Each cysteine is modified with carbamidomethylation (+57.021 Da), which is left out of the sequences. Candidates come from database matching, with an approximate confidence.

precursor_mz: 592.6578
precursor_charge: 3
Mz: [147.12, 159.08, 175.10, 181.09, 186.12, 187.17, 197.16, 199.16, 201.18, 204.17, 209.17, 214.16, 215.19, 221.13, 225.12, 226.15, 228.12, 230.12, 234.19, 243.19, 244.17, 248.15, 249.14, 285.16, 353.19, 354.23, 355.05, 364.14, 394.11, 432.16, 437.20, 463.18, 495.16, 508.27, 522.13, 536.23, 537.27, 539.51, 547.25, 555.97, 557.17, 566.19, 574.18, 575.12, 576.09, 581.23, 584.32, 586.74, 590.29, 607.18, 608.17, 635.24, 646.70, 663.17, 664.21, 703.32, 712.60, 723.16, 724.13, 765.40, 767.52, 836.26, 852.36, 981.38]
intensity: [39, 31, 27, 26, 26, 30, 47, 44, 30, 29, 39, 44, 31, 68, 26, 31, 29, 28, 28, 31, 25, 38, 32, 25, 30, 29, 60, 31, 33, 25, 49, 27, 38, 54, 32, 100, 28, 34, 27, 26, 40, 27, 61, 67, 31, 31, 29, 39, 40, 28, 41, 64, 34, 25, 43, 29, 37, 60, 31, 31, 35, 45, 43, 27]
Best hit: QLEILTNKLDLTCSK
P(correct): 99%
Not ruled out: none found
Mods: only the fixed ones
Chemical formula: C76H134N20O26S
Backbone bonds with an ion: 11 of 14
Observed mass: 1774.952 Da
Fragment annotation: 147.12 -> y1, 234.19 -> y2, 394.11 -> y3, 495.16 -> y4, 608.17 -> y5, 723.16 -> y6, 836.26 -> y7, 539.51 -> y9++, 590.29 -> y10++, 646.70 -> y11++, 703.32 -> y12++, 186.12 -> b3++, 225.12 -> b2-NH3, 214.16 -> a2, 586.74 -> prec-H2O+++, 724.13 -> y6 isotope

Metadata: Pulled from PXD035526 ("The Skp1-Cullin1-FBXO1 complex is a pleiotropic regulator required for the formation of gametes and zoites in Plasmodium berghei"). The sample was obtained from Plasmodium berghei anka. Sample details: strain: ANKA; extract: anti-HA co-immunoprecipitation. Fragment tolerance: 0.5 m/z.